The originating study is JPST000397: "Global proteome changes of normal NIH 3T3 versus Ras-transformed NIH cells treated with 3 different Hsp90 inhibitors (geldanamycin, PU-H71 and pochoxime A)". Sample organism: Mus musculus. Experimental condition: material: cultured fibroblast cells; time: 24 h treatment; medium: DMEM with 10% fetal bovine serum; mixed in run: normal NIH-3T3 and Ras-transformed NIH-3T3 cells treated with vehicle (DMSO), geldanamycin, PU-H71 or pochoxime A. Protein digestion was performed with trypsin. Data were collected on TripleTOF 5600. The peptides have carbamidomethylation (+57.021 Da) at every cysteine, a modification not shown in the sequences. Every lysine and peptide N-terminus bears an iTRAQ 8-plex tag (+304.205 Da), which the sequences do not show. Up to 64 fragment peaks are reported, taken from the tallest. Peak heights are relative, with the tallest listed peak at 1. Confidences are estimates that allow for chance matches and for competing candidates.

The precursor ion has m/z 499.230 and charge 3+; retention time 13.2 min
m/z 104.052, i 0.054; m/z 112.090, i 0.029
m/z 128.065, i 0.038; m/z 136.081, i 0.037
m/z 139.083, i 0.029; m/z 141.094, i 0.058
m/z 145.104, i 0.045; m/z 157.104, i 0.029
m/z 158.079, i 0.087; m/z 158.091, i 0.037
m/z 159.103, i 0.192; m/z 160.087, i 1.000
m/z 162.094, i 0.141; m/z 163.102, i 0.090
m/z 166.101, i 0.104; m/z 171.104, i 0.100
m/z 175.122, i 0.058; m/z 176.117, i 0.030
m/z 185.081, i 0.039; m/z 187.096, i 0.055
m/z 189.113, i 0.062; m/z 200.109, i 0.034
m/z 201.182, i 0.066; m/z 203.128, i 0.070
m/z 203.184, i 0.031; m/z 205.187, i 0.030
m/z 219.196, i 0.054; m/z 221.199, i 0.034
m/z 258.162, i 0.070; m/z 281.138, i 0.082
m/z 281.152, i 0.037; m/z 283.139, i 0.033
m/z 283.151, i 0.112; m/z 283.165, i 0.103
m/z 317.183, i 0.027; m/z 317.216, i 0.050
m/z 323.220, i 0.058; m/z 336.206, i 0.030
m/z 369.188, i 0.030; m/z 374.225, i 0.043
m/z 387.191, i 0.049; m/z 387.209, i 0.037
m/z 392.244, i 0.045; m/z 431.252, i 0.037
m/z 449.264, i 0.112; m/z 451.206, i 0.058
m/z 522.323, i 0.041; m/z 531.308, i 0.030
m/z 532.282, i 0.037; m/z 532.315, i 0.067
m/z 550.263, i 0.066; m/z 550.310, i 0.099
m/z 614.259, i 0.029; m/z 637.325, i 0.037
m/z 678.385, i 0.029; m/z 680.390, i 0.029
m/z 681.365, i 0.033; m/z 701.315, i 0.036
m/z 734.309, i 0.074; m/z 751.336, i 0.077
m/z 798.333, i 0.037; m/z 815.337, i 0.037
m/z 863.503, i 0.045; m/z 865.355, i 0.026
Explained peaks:
175.12	y1
451.21	y3
614.26	y4
815.34	y6
392.24	b1
449.26	b2
550.31	b3
681.37	b4
158.09	y1-NH3
550.26	y4-CH4SO
751.34	y6-CH4SO
431.25	b2-H2O
522.32	a3
104.05	immonium M
Call: SGTMNSYEM[Oxidation]R [90%]
Elemental formula: C53[13C]7H98N17[15N]O22S2
Calculated mass: 1494.6750 Da
Cleavages seen: 7 of 9
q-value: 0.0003
Source protein: Calpain-2 catalytic subunit (Capn2, O08529)